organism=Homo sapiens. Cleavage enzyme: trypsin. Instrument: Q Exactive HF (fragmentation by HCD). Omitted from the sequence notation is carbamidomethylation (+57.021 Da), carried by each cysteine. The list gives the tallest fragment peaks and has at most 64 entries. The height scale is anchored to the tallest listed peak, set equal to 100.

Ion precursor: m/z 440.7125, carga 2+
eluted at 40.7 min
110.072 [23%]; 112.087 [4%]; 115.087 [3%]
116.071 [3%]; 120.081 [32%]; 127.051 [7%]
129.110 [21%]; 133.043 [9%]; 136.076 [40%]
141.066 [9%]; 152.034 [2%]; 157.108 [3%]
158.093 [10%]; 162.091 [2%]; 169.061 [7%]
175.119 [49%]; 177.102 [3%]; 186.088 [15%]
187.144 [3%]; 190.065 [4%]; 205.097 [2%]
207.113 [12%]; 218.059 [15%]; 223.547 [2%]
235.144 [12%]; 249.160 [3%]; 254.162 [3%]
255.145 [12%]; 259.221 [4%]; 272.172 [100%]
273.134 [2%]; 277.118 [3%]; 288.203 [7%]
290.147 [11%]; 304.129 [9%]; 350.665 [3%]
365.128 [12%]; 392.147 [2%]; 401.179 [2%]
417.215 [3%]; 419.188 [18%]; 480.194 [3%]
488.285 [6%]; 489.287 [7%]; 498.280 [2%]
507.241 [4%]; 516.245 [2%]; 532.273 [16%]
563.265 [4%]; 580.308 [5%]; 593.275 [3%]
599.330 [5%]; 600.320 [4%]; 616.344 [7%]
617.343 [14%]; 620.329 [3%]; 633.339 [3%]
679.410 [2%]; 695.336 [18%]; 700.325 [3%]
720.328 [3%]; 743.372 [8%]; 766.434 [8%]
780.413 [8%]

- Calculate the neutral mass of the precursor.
  Neutral mass = 2 × (m/z − 1.00728) = 879.410 Da.

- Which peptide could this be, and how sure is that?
  ANYLEDR
P(correct): 99%
Not ruled out: none found

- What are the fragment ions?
  y1+ at 175.119, immonium Y at 136.076, y3+ at 419.188, y5+ at 695.336, y4+ at 532.273, b2+ at 186.088, y2+ at 290.147, a2+ at 158.093, b2-NH3+ at 169.061, immonium R-NH3 at 112.087, y1-H2O+ at 157.108, y3-H2O+ at 401.179

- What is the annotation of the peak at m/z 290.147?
  The peak at m/z 290.147 is assigned to y2+, which represents the last 2 residues (DR), charge 1+.